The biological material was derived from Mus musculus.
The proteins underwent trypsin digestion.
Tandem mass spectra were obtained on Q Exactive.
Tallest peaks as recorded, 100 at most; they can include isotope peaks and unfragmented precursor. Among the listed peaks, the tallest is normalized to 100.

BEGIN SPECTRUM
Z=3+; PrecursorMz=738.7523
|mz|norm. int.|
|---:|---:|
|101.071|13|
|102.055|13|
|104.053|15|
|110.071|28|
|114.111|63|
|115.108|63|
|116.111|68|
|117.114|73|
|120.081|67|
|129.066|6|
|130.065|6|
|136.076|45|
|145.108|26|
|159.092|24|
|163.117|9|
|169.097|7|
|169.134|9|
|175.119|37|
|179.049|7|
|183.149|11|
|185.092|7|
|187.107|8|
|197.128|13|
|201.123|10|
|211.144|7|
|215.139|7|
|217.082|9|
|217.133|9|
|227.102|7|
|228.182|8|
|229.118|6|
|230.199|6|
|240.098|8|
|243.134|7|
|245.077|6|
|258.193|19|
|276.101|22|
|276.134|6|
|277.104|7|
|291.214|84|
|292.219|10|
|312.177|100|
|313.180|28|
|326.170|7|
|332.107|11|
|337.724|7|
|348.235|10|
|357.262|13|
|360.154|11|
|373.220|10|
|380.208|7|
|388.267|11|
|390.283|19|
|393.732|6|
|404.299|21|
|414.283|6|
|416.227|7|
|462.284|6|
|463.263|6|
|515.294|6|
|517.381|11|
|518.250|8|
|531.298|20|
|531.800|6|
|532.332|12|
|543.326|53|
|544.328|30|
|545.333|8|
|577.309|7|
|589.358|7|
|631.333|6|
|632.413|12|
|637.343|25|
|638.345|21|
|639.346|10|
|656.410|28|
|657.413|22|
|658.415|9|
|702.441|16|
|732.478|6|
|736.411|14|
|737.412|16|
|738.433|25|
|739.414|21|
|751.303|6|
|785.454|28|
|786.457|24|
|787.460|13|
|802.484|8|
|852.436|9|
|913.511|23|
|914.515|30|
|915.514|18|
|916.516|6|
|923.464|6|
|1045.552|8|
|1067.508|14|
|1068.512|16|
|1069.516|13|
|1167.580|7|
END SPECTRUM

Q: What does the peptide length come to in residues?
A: Peptide length = 15 residues.

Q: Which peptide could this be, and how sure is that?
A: [iTRAQ4plex]-K[iTRAQ4plex]N[Deamidated]GIPFDFQFVDLLK[iTRAQ4plex]
Conf.: 98%

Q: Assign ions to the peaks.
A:
y1	291.214
y2	404.299
y3	517.381
y4	632.413
b2	532.332
b3	589.358
b4	702.441
b7²⁺	531.298
imm. Q	101.071
imm. F	120.081
whole tag	145.108
tag reporter	114.111
tag reporter	115.108
tag reporter	116.111
tag reporter	117.114
y1 isotope	292.219
b7²⁺ isotope	531.800

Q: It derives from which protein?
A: Glutathione S-transferase theta-4 (Gstt4, Q9D4P7), residues 23 to 37.

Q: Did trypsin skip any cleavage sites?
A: 1 (after K1).

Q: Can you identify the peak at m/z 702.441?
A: That peak, m/z 702.441, is b4: the first 4 residues (KNGI), charge 1+.